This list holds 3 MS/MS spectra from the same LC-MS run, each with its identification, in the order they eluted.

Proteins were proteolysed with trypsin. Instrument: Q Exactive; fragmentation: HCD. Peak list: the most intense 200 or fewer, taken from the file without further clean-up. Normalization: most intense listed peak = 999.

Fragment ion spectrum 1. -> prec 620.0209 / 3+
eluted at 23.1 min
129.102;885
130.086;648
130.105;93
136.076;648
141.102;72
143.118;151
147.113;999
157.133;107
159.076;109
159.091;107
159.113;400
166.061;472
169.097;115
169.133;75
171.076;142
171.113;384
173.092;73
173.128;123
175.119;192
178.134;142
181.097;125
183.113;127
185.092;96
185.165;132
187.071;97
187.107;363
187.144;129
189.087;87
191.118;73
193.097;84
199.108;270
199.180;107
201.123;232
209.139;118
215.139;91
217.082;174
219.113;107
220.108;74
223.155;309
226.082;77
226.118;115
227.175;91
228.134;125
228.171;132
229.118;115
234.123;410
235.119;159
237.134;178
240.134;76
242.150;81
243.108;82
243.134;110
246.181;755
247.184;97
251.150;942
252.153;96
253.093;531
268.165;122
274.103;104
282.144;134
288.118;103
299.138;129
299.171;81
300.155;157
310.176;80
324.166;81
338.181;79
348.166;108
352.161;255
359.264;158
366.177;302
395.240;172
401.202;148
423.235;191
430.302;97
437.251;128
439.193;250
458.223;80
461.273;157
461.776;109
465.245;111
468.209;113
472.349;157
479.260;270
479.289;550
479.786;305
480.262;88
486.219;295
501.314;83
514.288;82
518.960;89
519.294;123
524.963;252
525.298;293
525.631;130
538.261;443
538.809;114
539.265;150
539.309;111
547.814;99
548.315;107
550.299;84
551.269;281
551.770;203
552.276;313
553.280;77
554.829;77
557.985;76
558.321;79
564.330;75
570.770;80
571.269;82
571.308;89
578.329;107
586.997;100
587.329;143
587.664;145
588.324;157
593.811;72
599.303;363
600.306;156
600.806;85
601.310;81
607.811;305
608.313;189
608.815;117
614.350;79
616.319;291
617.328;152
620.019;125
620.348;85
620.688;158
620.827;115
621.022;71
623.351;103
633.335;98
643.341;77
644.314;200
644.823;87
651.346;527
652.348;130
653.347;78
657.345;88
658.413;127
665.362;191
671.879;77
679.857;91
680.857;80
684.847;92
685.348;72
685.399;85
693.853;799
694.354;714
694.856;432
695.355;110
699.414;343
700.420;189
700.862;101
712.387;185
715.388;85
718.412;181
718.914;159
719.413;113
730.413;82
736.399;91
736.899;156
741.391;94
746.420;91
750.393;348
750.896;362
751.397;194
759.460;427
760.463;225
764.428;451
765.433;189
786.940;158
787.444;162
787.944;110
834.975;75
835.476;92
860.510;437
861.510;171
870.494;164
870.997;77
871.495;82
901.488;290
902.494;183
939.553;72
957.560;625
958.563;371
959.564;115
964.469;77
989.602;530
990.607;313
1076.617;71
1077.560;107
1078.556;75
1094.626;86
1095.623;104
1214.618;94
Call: VSVHDIIHPTTGELIVK - near certain
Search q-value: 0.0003
Assigned peaks:
- y1-H2O, 129.102
- y1-NH3, 130.086
- y1-H2O iso1, 130.105
- y1, 147.113
- a2, 159.113
- b2-H2O, 169.097
- b2, 187.107
- y2-H2O, 228.171
- y2, 246.181
- y2 iso1, 247.184
- b3-H2O, 268.165
- internal PTT-H2O, 282.144
- internal TGE, 288.118
- internal PTT, 300.155
- internal SVH, 324.166
- internal VHD, 352.161
- y3, 359.264
- internal HDI, 366.177
- a4, 395.240
- internal TGEL, 401.202
- b4, 423.235
- internal SVHD, 439.193
- internal VHDI, 465.245
- y4, 472.349
- internal HDII, 479.260
- y9 2+, 479.289
- internal HDII iso1, 480.262
- internal PTTGE, 486.219
- y14 3+, 524.963
- y14 3+ iso1, 525.298
- y14 3+ iso2, 525.631
- b5, 538.261
- y10-H2O 2+, 538.809
- b5 iso1, 539.265
- y10-H2O 2+ iso1, 539.309
- y10 2+, 547.814
- y10 2+ iso1, 548.315
- b10 2+, 550.299
- y15 3+, 557.985
- y15 3+ iso1, 558.321
- y16 3+, 586.997
- y16 3+ iso1, 587.329
- y16 3+ iso2, 587.664
- internal PTTGEL, 599.303
- internal PTTGEL iso1, 600.306
- internal PTTGEL iso2, 601.310
- p 3+, 620.019
- p 3+ iso1, 620.348
- p 3+ iso2, 620.688
- p 3+ iso3, 621.022
- a6, 623.351
- b6-H2O, 633.335
- b6, 651.346
- b6 iso1, 652.348
- b6 iso2, 653.347
- y6, 658.413
- b13-H2O 2+, 684.847
- b13-H2O 2+ iso1, 685.348
- b13 2+, 693.853
- b13 2+ iso1, 694.354
- b13 2+ iso2, 694.856
- b13 2+ iso3, 695.355
- y13 2+, 718.412
- y13 2+ iso1, 718.914
- y13 2+ iso2, 719.413
- b14-H2O 2+, 741.391
- b7-H2O, 746.420
- b14 2+, 750.393
- b14 2+ iso1, 750.896
- b14 2+ iso2, 751.397
- y7, 759.460
- y7 iso1, 760.463
- b7, 764.428
- b7 iso1, 765.433
- y14 2+, 786.940
- y14 2+ iso1, 787.444
- y14 2+ iso2, 787.944
- y8, 860.510
- y8 iso1, 861.510
- b8, 901.488
- b8 iso1, 902.494
- y9-H2O, 939.553
- y9, 957.560
- y9 iso1, 958.563
- y9 iso2, 959.564
- y10-H2O, 1076.617
- y10, 1094.626
- y10 iso1, 1095.623

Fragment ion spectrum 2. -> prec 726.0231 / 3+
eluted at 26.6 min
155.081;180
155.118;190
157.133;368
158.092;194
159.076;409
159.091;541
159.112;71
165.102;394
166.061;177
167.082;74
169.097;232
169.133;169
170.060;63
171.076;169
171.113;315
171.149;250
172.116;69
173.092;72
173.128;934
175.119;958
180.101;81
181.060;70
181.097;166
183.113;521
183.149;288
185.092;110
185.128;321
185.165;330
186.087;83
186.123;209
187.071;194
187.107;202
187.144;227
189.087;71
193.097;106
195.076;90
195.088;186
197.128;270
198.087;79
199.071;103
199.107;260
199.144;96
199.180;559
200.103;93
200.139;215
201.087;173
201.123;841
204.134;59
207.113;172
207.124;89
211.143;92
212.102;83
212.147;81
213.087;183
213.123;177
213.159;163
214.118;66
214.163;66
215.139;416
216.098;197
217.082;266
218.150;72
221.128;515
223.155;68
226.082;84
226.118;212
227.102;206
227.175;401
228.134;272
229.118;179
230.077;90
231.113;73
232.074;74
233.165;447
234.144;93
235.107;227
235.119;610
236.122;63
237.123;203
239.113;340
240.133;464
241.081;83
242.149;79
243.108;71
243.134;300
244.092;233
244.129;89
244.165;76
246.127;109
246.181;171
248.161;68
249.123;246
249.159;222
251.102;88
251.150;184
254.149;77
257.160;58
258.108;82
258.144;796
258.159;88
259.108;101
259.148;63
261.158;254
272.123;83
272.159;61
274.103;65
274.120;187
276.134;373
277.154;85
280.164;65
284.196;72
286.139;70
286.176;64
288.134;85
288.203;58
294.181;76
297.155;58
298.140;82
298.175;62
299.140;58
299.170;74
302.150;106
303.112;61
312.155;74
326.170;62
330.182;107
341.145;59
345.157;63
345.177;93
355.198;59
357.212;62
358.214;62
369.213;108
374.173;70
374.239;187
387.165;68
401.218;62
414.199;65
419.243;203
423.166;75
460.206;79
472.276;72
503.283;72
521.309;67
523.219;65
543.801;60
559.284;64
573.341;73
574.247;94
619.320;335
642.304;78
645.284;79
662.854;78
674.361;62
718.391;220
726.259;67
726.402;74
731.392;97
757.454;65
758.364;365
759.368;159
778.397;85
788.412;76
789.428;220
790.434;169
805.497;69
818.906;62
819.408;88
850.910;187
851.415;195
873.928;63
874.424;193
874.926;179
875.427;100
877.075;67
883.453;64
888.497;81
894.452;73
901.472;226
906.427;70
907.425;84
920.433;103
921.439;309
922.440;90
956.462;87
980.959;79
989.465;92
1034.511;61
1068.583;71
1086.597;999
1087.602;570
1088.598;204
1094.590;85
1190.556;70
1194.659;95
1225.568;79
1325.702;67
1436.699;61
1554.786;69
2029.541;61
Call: VTFQM(+15.99)NDTHPTVAVAELMR - very likely
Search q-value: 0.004
Assigned peaks:
- y1-NH3, 158.092
- a2, 173.128
- y1, 175.119
- b2-H2O, 183.113
- b2, 201.123
- internal AVA, 242.149
- internal TVA-H2O, 254.149
- internal TVA, 272.159
- internal PTV-H2O, 280.164
- internal PTV, 298.175
- b3-H2O, 330.182
- internal PTVA, 369.213
- internal ELM, 374.173
- y3, 419.243
- internal FQM(+15.99), 423.166
- y10 2+, 543.801
- b5-CH4SO, 559.284
- y5, 619.320
- y12 2+, 662.854
- y6, 718.391
- y7, 789.428
- y7 iso1, 790.434
- y15-CH4SO 2+, 818.906
- y15-CH4SO 2+ iso1, 819.408
- y15 2+, 850.910
- y15 2+ iso1, 851.415
- y8, 888.497
- y16-NH3 2+, 906.427
- y10-H2O, 1068.583
- y10, 1086.597
- y10 iso1, 1087.602
- y10 iso2, 1088.598

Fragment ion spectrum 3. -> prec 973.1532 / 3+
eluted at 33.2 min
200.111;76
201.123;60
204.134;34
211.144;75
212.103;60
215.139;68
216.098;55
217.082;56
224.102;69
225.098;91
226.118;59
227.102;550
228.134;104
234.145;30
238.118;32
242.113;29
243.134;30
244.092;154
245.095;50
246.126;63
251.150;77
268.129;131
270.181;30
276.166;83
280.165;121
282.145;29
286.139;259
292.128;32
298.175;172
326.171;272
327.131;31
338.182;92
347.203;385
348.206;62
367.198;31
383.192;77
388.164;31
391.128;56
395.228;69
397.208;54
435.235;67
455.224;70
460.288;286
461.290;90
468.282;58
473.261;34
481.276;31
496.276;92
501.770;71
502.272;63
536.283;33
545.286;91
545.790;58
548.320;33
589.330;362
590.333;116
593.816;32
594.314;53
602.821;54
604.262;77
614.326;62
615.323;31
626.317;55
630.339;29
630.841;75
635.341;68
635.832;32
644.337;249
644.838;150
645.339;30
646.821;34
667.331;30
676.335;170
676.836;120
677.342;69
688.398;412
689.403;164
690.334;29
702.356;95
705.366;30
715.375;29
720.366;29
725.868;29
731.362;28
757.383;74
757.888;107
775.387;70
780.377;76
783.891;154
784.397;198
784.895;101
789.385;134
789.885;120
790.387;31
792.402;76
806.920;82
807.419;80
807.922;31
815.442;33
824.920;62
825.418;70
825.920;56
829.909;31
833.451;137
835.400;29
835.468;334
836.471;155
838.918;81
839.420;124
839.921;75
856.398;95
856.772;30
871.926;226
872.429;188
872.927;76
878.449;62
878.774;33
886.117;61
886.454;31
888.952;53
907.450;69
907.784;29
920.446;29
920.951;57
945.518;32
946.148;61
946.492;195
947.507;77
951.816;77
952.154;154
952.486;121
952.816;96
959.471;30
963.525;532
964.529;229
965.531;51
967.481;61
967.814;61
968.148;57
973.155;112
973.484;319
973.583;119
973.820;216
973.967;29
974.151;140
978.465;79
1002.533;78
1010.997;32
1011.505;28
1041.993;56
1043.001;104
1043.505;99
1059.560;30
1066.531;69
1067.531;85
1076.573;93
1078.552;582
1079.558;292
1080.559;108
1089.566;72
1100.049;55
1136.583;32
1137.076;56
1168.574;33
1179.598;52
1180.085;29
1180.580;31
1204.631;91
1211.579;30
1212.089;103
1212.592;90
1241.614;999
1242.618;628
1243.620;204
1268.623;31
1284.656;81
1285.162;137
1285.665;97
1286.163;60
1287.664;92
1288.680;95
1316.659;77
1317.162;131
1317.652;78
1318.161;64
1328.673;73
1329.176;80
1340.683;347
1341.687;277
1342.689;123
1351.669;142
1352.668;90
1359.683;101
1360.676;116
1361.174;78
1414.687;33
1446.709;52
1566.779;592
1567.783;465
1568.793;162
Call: TPSPISHLKDQM(+15.99)PEVYDQFVEIATR - near certain
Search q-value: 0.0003
Assigned peaks:
- internal IS, 201.123
- internal PI, 211.144
- internal EI-CO, 215.139
- internal DQ-CO, 216.098
- internal SH, 225.098
- internal PE, 227.102
- internal EI, 243.134
- internal DQ, 244.092
- internal M(+15.99)P, 245.095
- internal HL, 251.150
- b3-H2O, 268.129
- y2, 276.166
- internal SPI-H2O, 280.165
- internal PSP, 282.145
- b3, 286.139
- internal SPI, 298.175
- internal PEV, 326.171
- internal ISH, 338.182
- y3, 347.203
- y3 iso1, 348.206
- b4, 383.192
- internal DQM(+15.99), 391.128
- internal PSPI, 395.228
- internal PISH, 435.235
- y4, 460.288
- y4 iso1, 461.290
- a5, 468.282
- y8-H2O 2+, 473.261
- b9 2+, 481.276
- b5, 496.276
- internal PISHL, 548.320
- y5, 589.330
- y5 iso1, 590.333
- b11-H2O 2+, 593.816
- b11 2+, 602.821
- internal PEVYD, 604.262
- b12-H2O 2+, 667.331
- b12 2+, 676.335
- b12 2+ iso1, 676.836
- b12 2+ iso2, 677.342
- y6, 688.398
- y6 iso1, 689.403
- b7-H2O, 702.356
- b7, 720.366
- y13-NH3 2+, 775.387
- b14-H2O 2+, 780.377
- y13 2+, 783.891
- y13 2+ iso1, 784.397
- y13 2+ iso2, 784.895
- b14 2+, 789.385
- b14 2+ iso1, 789.885
- b14 2+ iso2, 790.387
- b8-H2O, 815.442
- b15-H2O 2+, 829.909
- b8, 833.451
- y7, 835.468
- y7 iso1, 836.471
- b15 2+, 838.918
- b15 2+ iso1, 839.420
- b15 2+ iso2, 839.921
- b16 2+, 920.446
- b16 2+ iso1, 920.951
- y8-H2O, 945.518
- y8-NH3, 946.492
- p-CH4SO 3+, 951.816
- p-CH4SO 3+ iso1, 952.154
- p-CH4SO 3+ iso2, 952.486
- p-CH4SO 3+ iso3, 952.816
- y8, 963.525
- y8 iso1, 964.529
- y8 iso2, 965.531
- p-NH3 3+, 967.481
- p-NH3 3+ iso1, 967.814
- p-NH3 3+ iso2, 968.148
- p 3+, 973.155
- p 3+ iso1, 973.484
- p 3+ iso2, 973.820
- p 3+ iso3, 974.151
- y17-CH4SO 2+, 1010.997
- y17-CH4SO 2+ iso1, 1011.505
- b18 2+, 1041.993
- y17 2+, 1043.001
- y17 2+ iso1, 1043.505
- b10, 1076.573
- y9, 1078.552
- y9 iso1, 1079.558
- y9 iso2, 1080.559
- b11, 1204.631
- y20 2+, 1211.579
- y10, 1241.614
- y10 iso1, 1242.618
- y10 iso2, 1243.620
- y22-CH4SO 2+, 1284.656
- y22-CH4SO 2+ iso1, 1285.162
- y22-CH4SO 2+ iso2, 1285.665
- y22-CH4SO 2+ iso3, 1286.163
- b12-CH4SO, 1287.664
- y22 2+, 1316.659
- y22 2+ iso1, 1317.162
- y11, 1340.683
- y11 iso1, 1341.687
- y11 iso2, 1342.689
- b12, 1351.669
- b12 iso1, 1352.668
- y13, 1566.779
- y13 iso1, 1567.783
- y13 iso2, 1568.793